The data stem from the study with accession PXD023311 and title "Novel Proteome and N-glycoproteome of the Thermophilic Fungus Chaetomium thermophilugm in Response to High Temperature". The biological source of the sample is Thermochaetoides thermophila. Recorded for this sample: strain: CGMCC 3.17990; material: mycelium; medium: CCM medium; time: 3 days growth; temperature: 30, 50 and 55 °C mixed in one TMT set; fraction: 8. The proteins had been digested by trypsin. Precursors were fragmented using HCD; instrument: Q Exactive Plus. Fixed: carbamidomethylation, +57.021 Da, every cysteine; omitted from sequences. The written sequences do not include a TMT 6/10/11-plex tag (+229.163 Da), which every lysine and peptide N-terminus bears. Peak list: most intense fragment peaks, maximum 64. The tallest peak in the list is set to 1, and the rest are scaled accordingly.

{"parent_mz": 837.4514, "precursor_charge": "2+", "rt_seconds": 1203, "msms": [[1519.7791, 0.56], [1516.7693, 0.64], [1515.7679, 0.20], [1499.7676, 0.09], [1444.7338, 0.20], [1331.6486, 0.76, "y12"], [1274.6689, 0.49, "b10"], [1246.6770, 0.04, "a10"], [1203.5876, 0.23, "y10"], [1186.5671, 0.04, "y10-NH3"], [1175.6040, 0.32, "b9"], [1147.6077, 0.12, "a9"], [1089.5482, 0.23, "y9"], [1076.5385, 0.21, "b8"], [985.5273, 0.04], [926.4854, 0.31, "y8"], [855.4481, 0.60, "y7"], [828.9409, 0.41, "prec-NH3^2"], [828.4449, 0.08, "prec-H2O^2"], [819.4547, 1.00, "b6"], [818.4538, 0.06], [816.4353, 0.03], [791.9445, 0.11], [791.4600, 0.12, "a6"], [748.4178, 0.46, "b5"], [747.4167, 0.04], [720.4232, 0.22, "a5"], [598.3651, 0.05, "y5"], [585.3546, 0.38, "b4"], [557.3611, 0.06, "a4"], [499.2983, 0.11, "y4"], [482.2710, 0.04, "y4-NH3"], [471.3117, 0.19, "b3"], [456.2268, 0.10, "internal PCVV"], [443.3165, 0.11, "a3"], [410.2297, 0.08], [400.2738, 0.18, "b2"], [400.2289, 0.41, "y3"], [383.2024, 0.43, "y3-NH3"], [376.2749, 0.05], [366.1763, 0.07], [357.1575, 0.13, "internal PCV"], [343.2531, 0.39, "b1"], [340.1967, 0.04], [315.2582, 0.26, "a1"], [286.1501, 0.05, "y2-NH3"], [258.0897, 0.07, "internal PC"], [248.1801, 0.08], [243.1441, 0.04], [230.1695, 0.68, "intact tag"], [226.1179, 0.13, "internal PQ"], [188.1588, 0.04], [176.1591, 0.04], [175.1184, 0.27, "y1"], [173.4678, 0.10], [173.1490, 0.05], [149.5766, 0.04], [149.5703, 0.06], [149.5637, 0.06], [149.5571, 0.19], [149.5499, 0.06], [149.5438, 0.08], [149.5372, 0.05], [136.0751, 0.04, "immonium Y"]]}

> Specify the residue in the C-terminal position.
R, that is, arginine.

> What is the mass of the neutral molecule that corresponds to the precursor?
In daltons, 1672.888, from (m/z − 1.00728) × 2.

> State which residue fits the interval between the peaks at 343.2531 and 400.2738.
The gap equals 57.0207 and corresponds to glycine (G), which has a residue mass of 57.0215.

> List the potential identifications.
* LGANYAPCVVPQR | 0.99

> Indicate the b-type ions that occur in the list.
b1, b2, b3, b4, b5, b6, b8, b9 and b10.